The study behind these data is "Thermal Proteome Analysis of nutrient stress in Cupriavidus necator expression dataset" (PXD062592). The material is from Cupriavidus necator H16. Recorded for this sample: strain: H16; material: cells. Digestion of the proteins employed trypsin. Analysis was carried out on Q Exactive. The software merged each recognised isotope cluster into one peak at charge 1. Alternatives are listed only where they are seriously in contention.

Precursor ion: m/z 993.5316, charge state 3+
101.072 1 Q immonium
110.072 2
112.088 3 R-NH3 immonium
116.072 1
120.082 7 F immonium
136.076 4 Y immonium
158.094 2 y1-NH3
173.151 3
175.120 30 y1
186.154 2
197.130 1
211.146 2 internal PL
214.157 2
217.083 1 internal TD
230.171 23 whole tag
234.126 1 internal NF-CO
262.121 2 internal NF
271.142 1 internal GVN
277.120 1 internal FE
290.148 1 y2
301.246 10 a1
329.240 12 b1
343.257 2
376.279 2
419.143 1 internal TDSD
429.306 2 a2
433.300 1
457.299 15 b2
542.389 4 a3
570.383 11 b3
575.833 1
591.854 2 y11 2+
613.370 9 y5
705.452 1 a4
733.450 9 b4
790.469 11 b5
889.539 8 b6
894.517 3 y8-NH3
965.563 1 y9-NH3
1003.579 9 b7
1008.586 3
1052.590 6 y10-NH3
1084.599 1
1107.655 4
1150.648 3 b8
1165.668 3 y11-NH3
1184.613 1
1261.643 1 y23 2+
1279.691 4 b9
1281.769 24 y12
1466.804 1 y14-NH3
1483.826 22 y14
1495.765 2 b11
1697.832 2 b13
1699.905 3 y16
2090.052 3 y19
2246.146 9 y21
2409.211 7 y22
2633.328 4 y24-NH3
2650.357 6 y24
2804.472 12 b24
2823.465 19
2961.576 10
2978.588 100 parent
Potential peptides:
  [TMT6plex]-VQLYGVNFETDSDVLSAAARPLLDR, firm, 99%
Modified residues: a TMT 6/10/11-plex tag on the N-terminus
Monoisotopic mass: 2977.5712 Da
Precursor error: +0.6 ppm
Share of listed intensity explained: 88%
Backbone bonds with an ion: 15 of 24
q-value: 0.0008
Observed mass: 2977.573 Da